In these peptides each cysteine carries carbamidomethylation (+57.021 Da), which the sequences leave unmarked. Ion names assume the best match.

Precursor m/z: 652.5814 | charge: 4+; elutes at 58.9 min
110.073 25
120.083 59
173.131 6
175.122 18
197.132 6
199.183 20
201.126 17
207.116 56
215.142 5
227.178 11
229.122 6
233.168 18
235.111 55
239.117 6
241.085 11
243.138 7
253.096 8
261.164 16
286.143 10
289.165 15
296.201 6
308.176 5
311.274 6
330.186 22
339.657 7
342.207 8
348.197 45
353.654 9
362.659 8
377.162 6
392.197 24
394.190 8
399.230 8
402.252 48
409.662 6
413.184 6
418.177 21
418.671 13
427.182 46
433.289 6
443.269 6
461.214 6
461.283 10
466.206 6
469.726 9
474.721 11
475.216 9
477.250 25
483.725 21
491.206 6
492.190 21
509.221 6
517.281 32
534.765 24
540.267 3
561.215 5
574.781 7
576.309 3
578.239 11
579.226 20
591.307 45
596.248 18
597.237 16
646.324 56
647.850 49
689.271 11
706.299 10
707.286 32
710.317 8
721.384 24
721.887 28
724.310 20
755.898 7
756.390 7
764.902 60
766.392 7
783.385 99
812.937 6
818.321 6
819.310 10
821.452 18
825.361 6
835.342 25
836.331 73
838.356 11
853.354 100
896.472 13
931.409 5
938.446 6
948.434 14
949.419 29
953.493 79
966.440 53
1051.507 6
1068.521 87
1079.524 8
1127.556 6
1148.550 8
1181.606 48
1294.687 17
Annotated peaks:
110.07: Imm-H
120.08: Imm-F
173.13: internal LS-CO
175.12: y_1
199.18: internal LL-CO
201.13: internal LS
207.12: internal SF-CO
215.14: internal EL-CO
227.18: internal LL
229.12: internal LD
233.17: internal FL-CO
235.11: internal SF
239.12: b_2-H2O
243.14: internal EL
253.10: internal HD
261.16: internal FL
286.14: internal LDG
289.17: y_2
308.18: internal GLH
330.19: internal LSF-H2O
342.21: internal LLD
348.20: internal LSF
353.65: b_6-H2O^2+
362.66: b_6^2+
377.16: b_3-NH3
392.20: y_6^2+
394.19: b_3
399.23: internal LLDG
402.25: y_3
418.18: b_7-H2O^2+
418.67: b_7-NH3^2+
427.18: b_7^2+
461.28: internal LLSF
474.72: b_8-H2O^2+
475.22: b_8-NH3^2+
477.25: y_8^2+
483.73: b_8^2+
491.21: b_4-H2O
492.19: b_4-NH3
509.22: b_4
517.28: y_4
534.77: y_9^2+
540.27: b_9^2+
574.78: b_10-H2O^2+
578.24: b_5-H2O
579.23: b_5-NH3
591.31: y_10^2+
596.25: b_5
646.32: y_5
647.85: y_11^2+
706.30: b_6-H2O
707.29: b_6-NH3
721.38: y_12^2+
721.89: y_12^2+ iso1
724.31: b_6
755.90: y_13-H2O^2+
756.39: y_13-NH3^2+
764.90: y_13^2+
783.39: y_6
812.94: y_14-NH3^2+
821.45: y_14^2+
825.36: a_7
835.34: b_7-H2O
836.33: b_7-NH3
853.35: b_7
896.47: y_7
938.45: a_8
948.43: b_8-H2O
949.42: b_8-NH3
953.49: y_8
966.44: b_8
1068.52: y_9
1079.52: b_9
1148.55: b_10-H2O
1181.61: y_10
1294.69: y_11
Sequence: QQHDSQELLSFLLDGLHEDLNR (0.99)
Elemental formula: C112H175N33O39
Theoretical neutral mass: 2606.2725 Da
Measured neutral mass: 2606.296 Da

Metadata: Source species: Homo sapiens. Spectra were acquired by HCD fragmentation.